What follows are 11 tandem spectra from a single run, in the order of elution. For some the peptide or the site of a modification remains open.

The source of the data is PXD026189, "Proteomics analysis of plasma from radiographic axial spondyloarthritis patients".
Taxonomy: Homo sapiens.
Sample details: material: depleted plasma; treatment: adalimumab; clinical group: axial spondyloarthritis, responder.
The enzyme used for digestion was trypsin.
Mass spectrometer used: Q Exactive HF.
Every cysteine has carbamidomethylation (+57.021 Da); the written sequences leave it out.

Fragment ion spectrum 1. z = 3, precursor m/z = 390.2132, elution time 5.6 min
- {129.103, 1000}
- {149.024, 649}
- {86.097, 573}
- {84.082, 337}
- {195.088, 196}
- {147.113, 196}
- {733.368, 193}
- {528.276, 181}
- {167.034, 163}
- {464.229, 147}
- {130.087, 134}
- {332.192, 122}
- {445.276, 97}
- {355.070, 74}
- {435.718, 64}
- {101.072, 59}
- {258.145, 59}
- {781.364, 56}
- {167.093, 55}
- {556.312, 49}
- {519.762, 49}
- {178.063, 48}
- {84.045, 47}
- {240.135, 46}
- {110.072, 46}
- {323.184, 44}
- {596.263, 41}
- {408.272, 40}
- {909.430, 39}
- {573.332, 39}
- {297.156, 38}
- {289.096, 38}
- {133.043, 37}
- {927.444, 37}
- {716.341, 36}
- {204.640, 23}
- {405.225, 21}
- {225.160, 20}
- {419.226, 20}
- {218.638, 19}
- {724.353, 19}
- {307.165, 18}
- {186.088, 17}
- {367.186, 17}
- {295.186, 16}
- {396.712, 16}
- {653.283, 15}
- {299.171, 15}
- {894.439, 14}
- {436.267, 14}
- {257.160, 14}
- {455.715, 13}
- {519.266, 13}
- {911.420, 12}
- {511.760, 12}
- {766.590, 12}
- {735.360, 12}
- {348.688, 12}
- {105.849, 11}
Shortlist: {"LKGHCQLGQK": "99%"}
Elemental formula: C49H85N17O14S; Matched intensity: 69%; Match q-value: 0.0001; Observed mass: 1167.618 Da; Order taken from the database: G8-Q9
Marked peaks:
84.045	imm Q-NH3
84.082	imm K-NH3
86.097	imm L/I
101.072	imm Q
110.072	imm H
129.103	y1-H2O
130.087	y1-NH3
133.043	imm C(cam)
147.113	y1
218.638	b4²⁺
225.160	b2-NH3
257.160	y2-H2O
258.145	y2-NH3
299.171	int QLG
323.184	int KGH
332.192	y3
367.186	y6²⁺
408.272	a4
419.226	b7²⁺
435.718	y7²⁺
436.267	b4
445.276	y4
455.715	y8-NH3²⁺
464.229	y8²⁺
511.760	b9²⁺
519.762	y9-NH3²⁺
528.276	y9²⁺
556.312	y5-NH3
573.332	y5
716.341	y6-NH3
724.353	b6
733.368	y6
927.444	y8

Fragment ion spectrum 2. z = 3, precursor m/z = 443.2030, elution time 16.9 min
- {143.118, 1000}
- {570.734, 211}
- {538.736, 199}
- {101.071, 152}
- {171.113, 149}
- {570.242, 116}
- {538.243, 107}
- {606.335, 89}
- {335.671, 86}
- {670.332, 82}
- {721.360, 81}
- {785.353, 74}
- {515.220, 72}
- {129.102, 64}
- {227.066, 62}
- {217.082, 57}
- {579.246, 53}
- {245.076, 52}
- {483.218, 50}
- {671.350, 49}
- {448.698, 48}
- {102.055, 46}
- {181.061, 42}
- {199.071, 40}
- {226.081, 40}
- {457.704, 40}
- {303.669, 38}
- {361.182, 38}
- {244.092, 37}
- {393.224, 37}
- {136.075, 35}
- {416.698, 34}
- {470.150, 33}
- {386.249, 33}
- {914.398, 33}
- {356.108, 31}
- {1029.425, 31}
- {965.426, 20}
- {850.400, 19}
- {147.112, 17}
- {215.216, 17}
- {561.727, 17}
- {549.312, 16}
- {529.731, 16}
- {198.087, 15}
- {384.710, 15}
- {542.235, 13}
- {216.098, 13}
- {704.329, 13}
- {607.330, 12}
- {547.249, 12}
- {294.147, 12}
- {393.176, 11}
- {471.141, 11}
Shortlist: {"GLQDEDGYRM[Oxidation]K": "99%"}
Elemental formula: C54H86N16O21S; Matched intensity: 79%; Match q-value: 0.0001; Observed mass: 1326.587 Da; Order taken from the database: G1-L2, G7-R9
Marked peaks:
101.071	imm Q
102.055	imm E
129.102	y1-H2O
136.075	imm Y
143.118	a2
147.112	y1
171.113	b2
216.098	int QD-CO
217.082	int DE-CO
227.066	int DE-H2O
244.092	int QD
245.076	int DE
294.147	y2
303.669	y5-CH4SO²⁺
335.671	y5²⁺
386.249	y3-CH4SO
448.698	y7-H2O²⁺
457.704	y7²⁺
483.218	y8-CH4SO²⁺
515.220	y8²⁺
547.249	y9-CH4SO²⁺
549.312	y4-CH4SO
570.242	y9-H2O²⁺
570.734	y9-NH3²⁺
579.246	y9²⁺
606.335	y5-CH4SO
670.332	y5
721.360	y6-CH4SO
785.353	y6
850.400	y7-CH4SO
914.398	y7
965.426	y8-CH4SO
1029.425	y8

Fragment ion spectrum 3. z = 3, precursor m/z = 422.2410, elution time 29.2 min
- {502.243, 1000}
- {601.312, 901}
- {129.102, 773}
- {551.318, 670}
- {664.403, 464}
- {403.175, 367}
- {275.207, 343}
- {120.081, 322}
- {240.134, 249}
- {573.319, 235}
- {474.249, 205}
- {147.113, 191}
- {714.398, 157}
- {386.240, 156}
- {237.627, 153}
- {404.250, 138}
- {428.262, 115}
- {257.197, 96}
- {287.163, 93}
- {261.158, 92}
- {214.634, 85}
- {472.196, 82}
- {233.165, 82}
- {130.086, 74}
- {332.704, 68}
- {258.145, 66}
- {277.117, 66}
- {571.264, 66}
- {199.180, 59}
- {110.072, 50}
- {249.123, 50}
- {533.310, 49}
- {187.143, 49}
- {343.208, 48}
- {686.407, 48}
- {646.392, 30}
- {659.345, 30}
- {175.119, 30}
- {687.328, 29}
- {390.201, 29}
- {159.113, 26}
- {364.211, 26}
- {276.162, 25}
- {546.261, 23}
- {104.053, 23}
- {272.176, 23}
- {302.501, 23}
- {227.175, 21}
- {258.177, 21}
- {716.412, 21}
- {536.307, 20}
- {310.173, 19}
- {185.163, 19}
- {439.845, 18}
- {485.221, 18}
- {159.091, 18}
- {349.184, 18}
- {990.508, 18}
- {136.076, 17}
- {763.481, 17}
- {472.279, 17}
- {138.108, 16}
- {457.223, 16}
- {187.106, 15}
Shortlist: {"MRDVVLFEKK": "99%"}
Elemental formula: C57H97N15O15S; Matched intensity: 84%; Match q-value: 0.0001; Observed mass: 1263.701 Da; Order taken from the database: M1-D3
Marked peaks:
104.053	imm M
120.081	imm F
129.102	y1-H2O
130.086	y1-NH3
138.108	y2²⁺
147.113	y1
233.165	int LF-CO
240.134	int EK-H2O
249.123	int FE-CO
257.197	y2-H2O
258.145	int EK
261.158	int LF
275.207	y2
276.162	y4²⁺
277.117	int FE
332.704	y5²⁺
386.240	y3-H2O
390.201	int LFE
403.175	b3
404.250	y3
474.249	a4
485.221	b4-NH3
502.243	b4
533.310	y4-H2O
551.318	y4
573.319	a5
601.312	b5
646.392	y5-H2O
664.403	y5
714.398	b6
990.508	b8

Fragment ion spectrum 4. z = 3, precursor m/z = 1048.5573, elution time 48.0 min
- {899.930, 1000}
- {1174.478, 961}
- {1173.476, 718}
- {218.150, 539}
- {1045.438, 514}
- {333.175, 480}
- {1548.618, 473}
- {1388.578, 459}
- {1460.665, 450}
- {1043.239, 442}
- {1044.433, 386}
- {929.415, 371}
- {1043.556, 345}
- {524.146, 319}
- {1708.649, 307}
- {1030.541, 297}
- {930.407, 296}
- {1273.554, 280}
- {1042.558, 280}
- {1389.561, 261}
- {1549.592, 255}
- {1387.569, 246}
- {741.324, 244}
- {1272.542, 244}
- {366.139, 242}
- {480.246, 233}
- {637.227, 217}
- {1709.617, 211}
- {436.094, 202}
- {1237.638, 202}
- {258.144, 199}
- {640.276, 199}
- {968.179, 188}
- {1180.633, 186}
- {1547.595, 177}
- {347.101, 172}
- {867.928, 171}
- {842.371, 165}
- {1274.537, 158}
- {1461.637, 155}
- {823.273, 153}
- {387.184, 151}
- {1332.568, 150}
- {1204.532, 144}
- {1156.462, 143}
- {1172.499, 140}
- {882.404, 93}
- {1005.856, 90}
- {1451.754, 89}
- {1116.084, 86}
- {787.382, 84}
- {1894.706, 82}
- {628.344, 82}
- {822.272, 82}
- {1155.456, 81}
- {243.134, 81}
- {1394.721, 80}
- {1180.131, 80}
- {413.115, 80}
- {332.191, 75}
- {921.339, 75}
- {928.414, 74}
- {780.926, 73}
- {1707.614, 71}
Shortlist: {"EILNSLDKEAVKEDNLVHWERPQRPK": "60%", "another sequence or form": "40%"}
Observed mass: 3142.650 Da
Marked peaks:
243.134	b2
1116.084	y18²⁺
1180.131	y19²⁺
1180.633	y19²⁺ iso1
1237.638	y20²⁺
1394.721	y23²⁺
1451.754	b13-H2O

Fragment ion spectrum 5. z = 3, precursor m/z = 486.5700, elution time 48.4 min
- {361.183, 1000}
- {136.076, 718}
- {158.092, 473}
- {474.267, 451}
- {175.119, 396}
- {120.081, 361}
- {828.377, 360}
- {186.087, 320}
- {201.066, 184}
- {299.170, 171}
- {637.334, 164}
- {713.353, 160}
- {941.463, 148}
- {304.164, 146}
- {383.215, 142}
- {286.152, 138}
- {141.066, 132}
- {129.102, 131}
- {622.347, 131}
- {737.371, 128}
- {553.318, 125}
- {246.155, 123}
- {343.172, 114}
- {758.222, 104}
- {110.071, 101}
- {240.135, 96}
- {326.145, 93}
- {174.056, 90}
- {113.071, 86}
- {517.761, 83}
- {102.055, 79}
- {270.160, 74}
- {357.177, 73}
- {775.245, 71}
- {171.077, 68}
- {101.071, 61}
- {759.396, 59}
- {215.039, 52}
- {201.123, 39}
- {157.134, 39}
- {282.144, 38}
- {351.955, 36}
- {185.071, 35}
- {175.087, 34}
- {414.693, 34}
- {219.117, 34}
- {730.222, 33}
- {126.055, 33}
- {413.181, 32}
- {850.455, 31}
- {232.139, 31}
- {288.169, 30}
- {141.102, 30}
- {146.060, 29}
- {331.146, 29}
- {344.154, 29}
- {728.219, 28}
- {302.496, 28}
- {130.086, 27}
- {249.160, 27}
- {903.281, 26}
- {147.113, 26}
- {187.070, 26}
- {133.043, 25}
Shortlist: none found
Observed mass: 1456.688 Da

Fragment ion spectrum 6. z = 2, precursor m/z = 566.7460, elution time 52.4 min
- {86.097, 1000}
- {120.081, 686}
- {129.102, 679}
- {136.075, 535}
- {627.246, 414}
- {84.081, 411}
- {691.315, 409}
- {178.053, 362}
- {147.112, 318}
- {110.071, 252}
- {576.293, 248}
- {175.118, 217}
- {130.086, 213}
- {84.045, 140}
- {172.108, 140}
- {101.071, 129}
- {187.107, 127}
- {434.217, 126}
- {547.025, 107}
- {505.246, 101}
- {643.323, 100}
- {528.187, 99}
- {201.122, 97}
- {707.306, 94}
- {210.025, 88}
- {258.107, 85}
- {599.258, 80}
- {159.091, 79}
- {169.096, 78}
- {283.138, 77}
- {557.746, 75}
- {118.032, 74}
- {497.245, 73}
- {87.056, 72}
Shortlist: unknown
Observed mass: 1131.477 Da

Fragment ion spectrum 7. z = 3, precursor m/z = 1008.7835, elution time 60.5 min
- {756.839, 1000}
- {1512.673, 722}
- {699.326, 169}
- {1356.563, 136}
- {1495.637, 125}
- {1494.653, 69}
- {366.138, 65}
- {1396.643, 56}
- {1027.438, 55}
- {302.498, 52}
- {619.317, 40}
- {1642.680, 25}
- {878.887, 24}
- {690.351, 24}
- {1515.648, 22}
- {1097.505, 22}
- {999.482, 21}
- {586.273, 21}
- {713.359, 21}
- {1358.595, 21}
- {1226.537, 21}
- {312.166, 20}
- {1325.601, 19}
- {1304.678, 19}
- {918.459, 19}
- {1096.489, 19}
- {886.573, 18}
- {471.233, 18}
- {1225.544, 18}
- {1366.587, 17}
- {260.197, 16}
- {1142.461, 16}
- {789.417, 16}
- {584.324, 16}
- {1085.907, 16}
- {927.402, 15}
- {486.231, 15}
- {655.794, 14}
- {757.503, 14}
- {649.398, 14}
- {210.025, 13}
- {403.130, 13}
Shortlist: {"EEEM[Oxidation]ADTSYGTVKAENIIMM[Oxidation]ETAQTSL": "30%", "EEEM[Oxidation]ADTSYGTVKAENIIM[Oxidation]METAQTSL": "25%", "another sequence or form": "45%"}
Observed mass: 3023.329 Da
Marked peaks (top candidate):
1027.438	y9
1512.673	precursor²⁺

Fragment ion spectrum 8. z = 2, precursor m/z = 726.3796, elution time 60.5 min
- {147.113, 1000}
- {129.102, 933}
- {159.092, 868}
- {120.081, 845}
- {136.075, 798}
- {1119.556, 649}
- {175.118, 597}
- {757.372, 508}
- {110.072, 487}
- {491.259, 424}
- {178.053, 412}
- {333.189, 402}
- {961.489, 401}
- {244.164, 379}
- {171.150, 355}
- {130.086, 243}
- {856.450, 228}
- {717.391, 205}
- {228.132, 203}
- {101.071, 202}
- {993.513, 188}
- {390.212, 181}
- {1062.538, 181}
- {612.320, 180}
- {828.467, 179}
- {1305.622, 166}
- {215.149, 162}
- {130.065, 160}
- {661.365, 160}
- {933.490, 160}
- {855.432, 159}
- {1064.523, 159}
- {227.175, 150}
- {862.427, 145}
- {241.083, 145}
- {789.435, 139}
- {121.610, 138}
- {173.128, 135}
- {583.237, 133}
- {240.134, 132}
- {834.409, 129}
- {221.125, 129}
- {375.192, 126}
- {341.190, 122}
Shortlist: {"IDRFMQAVTGWK": "99%"}
Elemental formula: C66H102N18O17S; Matched intensity: 51%; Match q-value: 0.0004; Observed mass: 1450.745 Da; Order taken from the database: I1-D2, R3-Q6
Marked peaks:
101.071	imm Q
120.081	imm F
129.102	y1-H2O
130.086	y1-NH3
147.113	y1
159.092	imm W
333.189	y2
390.212	y3
491.259	y4
612.320	y10²⁺
661.365	y6
862.427	b7
933.490	a8
961.489	b8
1062.538	b9
1119.556	b10

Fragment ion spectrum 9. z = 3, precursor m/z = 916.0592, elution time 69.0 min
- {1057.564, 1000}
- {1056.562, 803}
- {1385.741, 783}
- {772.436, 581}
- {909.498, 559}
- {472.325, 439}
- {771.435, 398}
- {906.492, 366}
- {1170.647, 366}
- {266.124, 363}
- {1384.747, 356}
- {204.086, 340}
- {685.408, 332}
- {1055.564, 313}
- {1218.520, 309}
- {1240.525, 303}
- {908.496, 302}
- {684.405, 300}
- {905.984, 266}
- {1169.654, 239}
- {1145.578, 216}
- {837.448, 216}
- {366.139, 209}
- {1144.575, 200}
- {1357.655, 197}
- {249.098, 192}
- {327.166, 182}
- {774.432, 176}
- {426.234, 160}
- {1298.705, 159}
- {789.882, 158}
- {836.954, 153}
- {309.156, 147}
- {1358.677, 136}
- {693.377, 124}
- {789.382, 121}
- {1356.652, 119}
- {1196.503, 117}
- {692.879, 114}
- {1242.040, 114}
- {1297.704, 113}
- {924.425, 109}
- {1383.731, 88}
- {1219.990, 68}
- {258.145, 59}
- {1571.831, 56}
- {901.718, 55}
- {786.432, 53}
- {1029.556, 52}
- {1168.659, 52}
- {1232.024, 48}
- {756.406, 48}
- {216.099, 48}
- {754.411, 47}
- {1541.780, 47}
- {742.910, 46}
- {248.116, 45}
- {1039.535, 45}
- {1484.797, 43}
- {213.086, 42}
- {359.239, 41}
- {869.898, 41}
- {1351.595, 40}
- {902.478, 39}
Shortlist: unassigned
Observed mass: 2745.156 Da

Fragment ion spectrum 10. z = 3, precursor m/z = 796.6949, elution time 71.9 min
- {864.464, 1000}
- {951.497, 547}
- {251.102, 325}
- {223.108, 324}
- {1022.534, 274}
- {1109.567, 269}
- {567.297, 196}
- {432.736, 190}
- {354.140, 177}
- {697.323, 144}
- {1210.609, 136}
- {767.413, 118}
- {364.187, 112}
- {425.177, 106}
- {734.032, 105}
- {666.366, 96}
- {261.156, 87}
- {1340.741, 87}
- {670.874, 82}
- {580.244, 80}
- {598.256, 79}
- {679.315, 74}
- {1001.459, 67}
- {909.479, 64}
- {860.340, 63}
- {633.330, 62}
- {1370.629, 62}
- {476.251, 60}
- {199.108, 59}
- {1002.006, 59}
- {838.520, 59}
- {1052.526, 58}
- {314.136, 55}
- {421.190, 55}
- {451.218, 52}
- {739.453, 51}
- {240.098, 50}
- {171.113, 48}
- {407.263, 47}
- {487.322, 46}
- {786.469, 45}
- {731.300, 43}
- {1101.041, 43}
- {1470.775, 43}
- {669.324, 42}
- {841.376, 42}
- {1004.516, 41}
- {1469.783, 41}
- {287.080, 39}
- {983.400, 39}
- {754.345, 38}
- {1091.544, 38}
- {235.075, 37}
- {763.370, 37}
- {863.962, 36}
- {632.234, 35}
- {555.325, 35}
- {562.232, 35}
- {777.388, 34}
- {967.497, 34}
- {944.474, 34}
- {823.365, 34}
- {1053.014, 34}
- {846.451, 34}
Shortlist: no confident match
Observed mass: 2387.063 Da

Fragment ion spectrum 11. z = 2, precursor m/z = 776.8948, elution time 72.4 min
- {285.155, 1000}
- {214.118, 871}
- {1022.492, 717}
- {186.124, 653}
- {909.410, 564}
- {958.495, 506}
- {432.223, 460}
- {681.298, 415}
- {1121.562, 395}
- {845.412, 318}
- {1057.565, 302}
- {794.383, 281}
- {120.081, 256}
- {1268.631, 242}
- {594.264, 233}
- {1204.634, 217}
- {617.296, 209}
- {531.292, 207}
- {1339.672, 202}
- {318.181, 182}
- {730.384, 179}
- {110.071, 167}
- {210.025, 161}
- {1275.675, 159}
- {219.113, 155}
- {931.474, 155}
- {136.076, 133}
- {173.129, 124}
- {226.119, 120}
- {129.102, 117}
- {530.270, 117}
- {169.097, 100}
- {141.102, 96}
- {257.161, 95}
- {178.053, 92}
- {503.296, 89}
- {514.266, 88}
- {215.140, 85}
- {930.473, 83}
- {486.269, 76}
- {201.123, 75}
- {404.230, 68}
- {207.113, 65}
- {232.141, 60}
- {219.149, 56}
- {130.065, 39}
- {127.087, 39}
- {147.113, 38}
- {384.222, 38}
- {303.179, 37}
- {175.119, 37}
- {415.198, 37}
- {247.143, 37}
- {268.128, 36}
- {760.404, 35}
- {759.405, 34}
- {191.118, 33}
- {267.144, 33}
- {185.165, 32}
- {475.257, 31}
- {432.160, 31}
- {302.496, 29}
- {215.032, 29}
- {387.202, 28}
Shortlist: {"NVAFVIDISGSM[Oxidation]AGR": "99%"}
Elemental formula: C66H109N19O22S; Matched intensity: 85%; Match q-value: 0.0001; Observed mass: 1551.775 Da; Order taken from the database: N1-V2, G10-M12
Marked peaks:
120.081	imm F
173.129	int IS-CO
175.119	y1
186.124	a2
191.118	int AF-CO
201.123	int IS
214.118	b2
219.113	int AF
219.149	int FV-CO
232.141	y2
247.143	int FV
257.161	a3
267.144	b3-H2O
268.128	b3-NH3
285.155	b3
303.179	y3
318.181	int VAF
404.230	a4
415.198	b4-NH3
432.223	b4
475.257	int FVID
503.296	a5
514.266	b5-NH3
530.270	y6-CH4SO
531.292	b5
594.264	y6
617.296	y7-CH4SO
681.298	y7
730.384	y8-CH4SO
759.405	b7
794.383	y8
845.412	y9-CH4SO
909.410	y9
958.495	y10-CH4SO
1022.492	y10
1057.565	y11-CH4SO
1121.562	y11
1204.634	y12-CH4SO
1268.631	y12
1275.675	y13-CH4SO
1339.672	y13